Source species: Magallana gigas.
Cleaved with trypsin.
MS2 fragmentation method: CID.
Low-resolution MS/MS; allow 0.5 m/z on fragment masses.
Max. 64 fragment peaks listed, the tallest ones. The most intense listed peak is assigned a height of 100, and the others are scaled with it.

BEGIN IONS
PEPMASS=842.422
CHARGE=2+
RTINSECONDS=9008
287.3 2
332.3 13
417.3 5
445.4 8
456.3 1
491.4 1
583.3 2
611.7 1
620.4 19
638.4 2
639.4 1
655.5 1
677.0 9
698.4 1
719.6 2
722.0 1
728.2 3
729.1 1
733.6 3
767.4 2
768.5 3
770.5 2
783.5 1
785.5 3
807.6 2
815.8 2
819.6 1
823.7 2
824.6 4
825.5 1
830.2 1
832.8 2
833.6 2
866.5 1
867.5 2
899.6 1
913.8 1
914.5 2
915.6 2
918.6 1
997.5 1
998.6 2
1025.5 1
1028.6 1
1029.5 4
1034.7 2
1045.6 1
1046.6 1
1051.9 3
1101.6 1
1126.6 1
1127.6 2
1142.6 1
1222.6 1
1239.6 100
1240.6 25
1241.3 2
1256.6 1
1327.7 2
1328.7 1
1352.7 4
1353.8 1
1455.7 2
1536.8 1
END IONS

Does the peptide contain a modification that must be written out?
No, there is none to report.

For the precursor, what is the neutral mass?
Subtract 1.00728 from the m/z and multiply the result by 2: 1682.829 Da.

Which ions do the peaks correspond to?
  785.5 y6
  914.5 y7
  1029.5 y8
  1239.6 y10
  620.4 y10^2
  1352.7 y11
  677.0 y11^2
  733.6 y12^2
  332.3 b3
  445.4 b4
  767.4 y6-18
  768.5 y6-17
  417.3 a4
  1240.6 y10 iso1
  1353.8 y11 iso1

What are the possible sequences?
AFLIPLDESDNFFR, very strong

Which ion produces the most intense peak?
m/z 1239.6 is labelled y10, which refers to the last 10 residues (PLDESDNFFR), charge 1+.

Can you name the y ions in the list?
y6, y7, y8, y10, y11 and y12.